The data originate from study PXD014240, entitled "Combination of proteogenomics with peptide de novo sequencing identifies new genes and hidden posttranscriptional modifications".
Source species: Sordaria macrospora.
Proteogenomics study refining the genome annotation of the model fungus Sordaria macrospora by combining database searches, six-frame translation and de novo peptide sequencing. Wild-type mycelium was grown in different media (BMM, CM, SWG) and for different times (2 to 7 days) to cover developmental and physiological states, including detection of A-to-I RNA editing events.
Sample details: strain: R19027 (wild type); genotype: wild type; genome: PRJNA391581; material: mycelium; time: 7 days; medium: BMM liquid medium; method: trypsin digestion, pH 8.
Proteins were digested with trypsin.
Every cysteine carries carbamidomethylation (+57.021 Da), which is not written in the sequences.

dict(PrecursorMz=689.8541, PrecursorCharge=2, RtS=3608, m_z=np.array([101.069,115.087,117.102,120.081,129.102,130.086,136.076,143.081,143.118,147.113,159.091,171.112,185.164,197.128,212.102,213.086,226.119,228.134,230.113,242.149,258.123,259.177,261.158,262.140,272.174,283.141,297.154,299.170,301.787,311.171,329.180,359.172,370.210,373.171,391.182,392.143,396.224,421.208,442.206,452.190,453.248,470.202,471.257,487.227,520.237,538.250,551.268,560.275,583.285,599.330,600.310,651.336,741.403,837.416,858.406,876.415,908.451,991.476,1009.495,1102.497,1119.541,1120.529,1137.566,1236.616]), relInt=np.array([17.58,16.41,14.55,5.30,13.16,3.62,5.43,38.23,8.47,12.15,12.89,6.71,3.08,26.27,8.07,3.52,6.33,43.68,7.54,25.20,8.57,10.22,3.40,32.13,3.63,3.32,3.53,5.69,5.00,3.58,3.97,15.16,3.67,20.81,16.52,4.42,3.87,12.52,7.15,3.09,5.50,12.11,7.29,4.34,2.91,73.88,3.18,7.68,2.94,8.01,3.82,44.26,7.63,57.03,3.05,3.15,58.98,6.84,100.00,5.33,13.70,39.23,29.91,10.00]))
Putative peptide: AAVQTAWIFEDK (confidence 0.99)
Cleavages seen: 10 of 11 | From protein: Aminopeptidase (SMACR_00380, A0A8S8ZP02) | Residues: 713-724 | Specificity: one end was not made by the enzyme | Residues whose order the peaks leave open: none
Marked peaks: 147.113 y1, 262.140 y2, 391.182 y3, 538.250 y4, 651.336 y5, 837.416 y6, 908.451 y7, 1009.495 y8, 1137.566 y9, 1236.616 y10, 143.081 b2, 242.149 b3, 370.210 b4, 471.257 b5, 129.102 y1-H2O, 130.086 y1-NH3, 373.171 y3-H2O, 520.237 y4-H2O, 1119.541 y9-H2O, 1120.529 y9-NH3, 560.275 y9-H2O++, 453.248 b5-H2O, 115.087 a2, 143.118 internal-AV-CO, 171.112 internal-AV, 212.102 internal-QT-H2O, 228.134 internal-VQ, 230.113 internal-QT, 258.123 internal-AW, 261.158 internal-IF, 299.170 internal-AVQ, 311.171 internal-VQT-H2O, 329.180 internal-VQT, 359.172 internal-TAW, 392.143 internal-FED, 487.227 internal-QTAW, 101.069 imm Q, 120.081 imm F, 159.091 imm W